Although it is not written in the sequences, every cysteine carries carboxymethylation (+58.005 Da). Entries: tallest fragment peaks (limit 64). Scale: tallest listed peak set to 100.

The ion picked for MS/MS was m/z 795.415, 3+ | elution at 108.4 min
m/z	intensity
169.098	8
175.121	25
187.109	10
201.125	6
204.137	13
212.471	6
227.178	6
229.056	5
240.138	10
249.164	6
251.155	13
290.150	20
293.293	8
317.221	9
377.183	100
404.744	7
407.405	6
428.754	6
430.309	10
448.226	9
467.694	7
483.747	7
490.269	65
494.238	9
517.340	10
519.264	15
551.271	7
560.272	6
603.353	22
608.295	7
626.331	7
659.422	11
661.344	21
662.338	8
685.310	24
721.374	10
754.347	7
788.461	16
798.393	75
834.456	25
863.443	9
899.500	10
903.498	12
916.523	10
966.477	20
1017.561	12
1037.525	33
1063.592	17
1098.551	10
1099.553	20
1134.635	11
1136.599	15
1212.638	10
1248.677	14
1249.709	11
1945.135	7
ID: HLVM(+31.99)GDIPAAVNAFQEAASLLGK
Assignment confidence: 85%
Close rivals: other, probability 15%
Formula: C105H170N28O33S; Theoretical neutral mass: 2383.2206 Da; Intensity explained: 47%; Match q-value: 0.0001
Annotation:
| m/z | ion |
|---|---|
| 169.098 | int PA |
| 187.109 | y2-NH3+ |
| 201.125 | int SL |
| 204.137 | y2+ |
| 227.178 | int LL |
| 240.138 | int PAA |
| 251.155 | b2+ |
| 317.221 | y3+ |
| 430.309 | y4+ |
| 448.226 | b8++ |
| 483.747 | b9++ |
| 517.340 | y5+ |
| 519.264 | b10++ |
| 659.422 | y7+ |
| 661.344 | b13++ |
| 685.310 | b6+ |
| 788.461 | y8+ |
| 798.393 | b7+ |
| 899.500 | y9-NH3+ |
| 916.523 | y9+ |
| 966.477 | b9+ |
| 1037.525 | b10+ |
| 1063.592 | y10+ |
| 1134.635 | y11+ |
| 1136.599 | b11+ |
| 1248.677 | y12+ |

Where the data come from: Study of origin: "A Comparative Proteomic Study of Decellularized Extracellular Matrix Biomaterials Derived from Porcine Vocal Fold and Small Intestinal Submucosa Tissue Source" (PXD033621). Taxon: Sus scrofa. Experimental condition: material: small intestinal submucosa; treatment: decellularized (commercial). The enzyme used for digestion was trypsin. The instrument was Orbitrap Fusion.